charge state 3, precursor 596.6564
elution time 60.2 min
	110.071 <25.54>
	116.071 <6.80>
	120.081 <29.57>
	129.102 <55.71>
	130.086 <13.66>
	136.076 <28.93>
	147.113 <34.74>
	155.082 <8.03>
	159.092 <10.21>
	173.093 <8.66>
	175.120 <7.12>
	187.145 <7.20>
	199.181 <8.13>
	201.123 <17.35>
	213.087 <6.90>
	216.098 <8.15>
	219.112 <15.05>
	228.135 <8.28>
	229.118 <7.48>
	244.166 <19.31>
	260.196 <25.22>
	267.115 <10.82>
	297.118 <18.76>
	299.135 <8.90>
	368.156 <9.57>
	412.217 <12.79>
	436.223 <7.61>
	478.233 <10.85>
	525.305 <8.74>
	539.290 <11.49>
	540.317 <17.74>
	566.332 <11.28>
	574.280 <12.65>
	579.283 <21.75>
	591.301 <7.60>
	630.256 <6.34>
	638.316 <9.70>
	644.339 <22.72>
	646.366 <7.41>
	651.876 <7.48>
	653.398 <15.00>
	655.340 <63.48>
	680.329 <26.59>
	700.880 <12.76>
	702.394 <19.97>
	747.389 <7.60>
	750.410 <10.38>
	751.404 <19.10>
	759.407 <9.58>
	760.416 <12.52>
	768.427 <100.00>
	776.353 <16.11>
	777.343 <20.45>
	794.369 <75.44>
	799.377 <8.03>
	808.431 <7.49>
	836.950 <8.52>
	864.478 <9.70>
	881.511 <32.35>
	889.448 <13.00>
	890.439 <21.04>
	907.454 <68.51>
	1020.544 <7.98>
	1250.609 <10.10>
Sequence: DLKPSNLLLNTTCDLK
Conf.: possible
Other candidates: DLKPSNLLINTTCDLK (possible)
The I/L forms fit the peaks equally well.
Precursor neutral mass: 1786.947 Da
Matched peaks for the first candidate:
y1-H2O 129.102
y1-NH3 130.086
y1 147.113
a2 201.123
int. NT 216.098
int. NL 228.135
b2 229.118
y2 260.196
int. PSN 299.135
int. PSNL 412.217
y4 478.233
int. PSNLL 525.305
y5 579.283
b6-NH3 638.316
b6 655.340
y6 680.329
b7-H2O 750.410
b7-NH3 751.404
b7 768.427
y7-H2O 776.353
y7-NH3 777.343
y7 794.369
b8-NH3 864.478
b8 881.511
y8-H2O 889.448
y8-NH3 890.439
y8 907.454
y9 1020.544

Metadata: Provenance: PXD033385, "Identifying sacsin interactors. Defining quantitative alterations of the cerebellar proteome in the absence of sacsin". The study covers Homo sapiens and Mus musculus. Recorded for this sample: strain: C57BL/6; material: cerebellum; genotype: wild type; extract: whole tissue lysate (8 M urea); method: Orbitrap Exploris 480. Proteins were subjected to digestion with trypsin. Note that fragmentation was by HCD.